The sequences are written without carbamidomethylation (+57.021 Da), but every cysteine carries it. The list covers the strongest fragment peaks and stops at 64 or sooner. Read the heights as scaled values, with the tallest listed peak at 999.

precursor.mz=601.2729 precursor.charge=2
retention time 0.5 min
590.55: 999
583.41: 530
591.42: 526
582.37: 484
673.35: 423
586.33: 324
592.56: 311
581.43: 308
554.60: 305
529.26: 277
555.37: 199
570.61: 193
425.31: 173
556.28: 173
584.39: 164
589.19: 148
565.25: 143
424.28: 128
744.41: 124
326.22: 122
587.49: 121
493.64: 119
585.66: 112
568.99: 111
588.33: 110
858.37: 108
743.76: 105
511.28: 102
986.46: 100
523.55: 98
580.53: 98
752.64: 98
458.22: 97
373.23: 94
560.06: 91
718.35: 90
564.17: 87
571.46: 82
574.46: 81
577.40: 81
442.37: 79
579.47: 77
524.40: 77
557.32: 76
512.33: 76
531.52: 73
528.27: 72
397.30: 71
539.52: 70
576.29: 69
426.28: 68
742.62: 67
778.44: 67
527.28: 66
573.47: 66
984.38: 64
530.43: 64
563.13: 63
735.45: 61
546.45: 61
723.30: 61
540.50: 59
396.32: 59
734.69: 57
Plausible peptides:
1. (+26)-EGMNASPDGVAK [moderate, 65%]
Precursor neutral mass: 1200.531 Da
Interpreted peaks:
* 586.33 = y6
* 673.35 = y7
* 744.41 = y8
* 858.37 = y9
* 458.22 = b4
* 529.26 = b5
* 984.38 = b10
* 326.22 = b3-H2O
* 511.28 = b5-H2O
* 530.43 = b5 isotope
* 587.49 = y6 isotope

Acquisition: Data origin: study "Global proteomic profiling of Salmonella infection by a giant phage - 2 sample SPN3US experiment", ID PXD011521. Proteolysis was carried out with trypsin. Spectrometer: LTQ Orbitrap Velos. Low-resolution MS/MS; allow 0.5 m/z on fragment masses.